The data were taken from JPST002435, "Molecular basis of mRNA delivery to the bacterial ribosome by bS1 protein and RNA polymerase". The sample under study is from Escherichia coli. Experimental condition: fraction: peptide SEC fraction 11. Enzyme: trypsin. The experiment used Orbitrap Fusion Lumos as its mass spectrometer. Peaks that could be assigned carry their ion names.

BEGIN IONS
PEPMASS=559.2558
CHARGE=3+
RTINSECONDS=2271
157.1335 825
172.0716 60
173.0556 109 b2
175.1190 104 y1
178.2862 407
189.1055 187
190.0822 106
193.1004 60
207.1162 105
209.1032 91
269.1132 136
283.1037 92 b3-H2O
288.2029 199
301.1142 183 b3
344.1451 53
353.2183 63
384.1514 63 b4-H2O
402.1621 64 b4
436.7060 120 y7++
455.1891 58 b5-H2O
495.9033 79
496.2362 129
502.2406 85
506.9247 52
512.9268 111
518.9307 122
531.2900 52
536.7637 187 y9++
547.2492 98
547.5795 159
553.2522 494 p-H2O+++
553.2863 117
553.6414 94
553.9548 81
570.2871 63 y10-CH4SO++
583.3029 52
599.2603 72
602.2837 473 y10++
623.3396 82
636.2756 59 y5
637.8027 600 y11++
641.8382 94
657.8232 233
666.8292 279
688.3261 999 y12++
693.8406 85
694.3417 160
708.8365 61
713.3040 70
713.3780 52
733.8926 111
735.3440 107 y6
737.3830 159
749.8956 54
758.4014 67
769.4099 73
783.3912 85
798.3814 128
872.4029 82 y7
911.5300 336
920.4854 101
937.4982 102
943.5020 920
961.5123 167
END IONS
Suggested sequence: DGQTAMSIHVM(ox)QGER
Estimated confidence: very high, 99%
Elemental formula: C66H110N22O25S2
Error: +0.1 ppm
Matched intensity: 35%
Species: Escherichia coli
Observed mass: 1674.746 Da
Stretches of unproven order: D1-G2, S7-I8, M11-E14